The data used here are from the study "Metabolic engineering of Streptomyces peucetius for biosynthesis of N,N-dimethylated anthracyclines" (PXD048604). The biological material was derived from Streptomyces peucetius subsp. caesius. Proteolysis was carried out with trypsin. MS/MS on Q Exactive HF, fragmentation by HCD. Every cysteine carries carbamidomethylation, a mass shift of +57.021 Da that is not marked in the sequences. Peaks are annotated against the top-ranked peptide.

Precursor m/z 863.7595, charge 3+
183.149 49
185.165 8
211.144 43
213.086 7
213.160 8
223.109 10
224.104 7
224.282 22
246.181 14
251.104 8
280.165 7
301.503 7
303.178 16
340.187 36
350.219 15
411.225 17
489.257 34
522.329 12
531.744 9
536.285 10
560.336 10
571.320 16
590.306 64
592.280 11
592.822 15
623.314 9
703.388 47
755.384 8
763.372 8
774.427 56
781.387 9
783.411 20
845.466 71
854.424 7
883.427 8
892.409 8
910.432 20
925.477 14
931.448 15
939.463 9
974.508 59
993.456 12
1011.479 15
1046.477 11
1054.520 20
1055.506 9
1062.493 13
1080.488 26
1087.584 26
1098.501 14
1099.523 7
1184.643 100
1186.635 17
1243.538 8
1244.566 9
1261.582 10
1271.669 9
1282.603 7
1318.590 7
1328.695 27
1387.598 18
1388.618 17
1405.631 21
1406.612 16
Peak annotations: y2 +QR = 303.178, y3 +W = 489.257, y4 +T = 590.306, y5 +L = 703.388, y6 +A = 774.427, y7 +A = 845.466, y8 +E = 974.508, y9 +L = 1087.584, y10 +P = 1184.643, y10^2 = 592.822, y11 +S = 1271.669, y12 +G = 1328.695, b2 +LV = 213.160, b3 +H = 350.219, b5 +GE = 536.285, b6 +S = 623.314, b8 +GT = 781.387, b9 +E = 910.432, b10 +T = 1011.479, b11 +S = 1098.501, b12 +Y = 1261.582, b13 +G = 1318.590, b14 +S = 1405.631, b8-H2O = 763.372, b9-H2O = 892.409, b10-H2O = 993.456, b11-H2O = 1080.488, b14-H2O = 1387.598, a2 = 185.165, internal PL-CO = 183.149, internal PL = 211.144, internal SY-CO = 223.109, internal SY = 251.104, internal PLE = 340.187, internal PLEA = 411.225
Hits:
1. LVHGESGTETSYGSPLEAALTWQR - near certain, 99%
Modified residues: none | Formula: C113H173N31O39 | Error: +2.3 ppm | Share of listed intensity explained: 73% | Bond coverage: 19 of 23 | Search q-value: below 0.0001 | Measured neutral mass: 2588.257 Da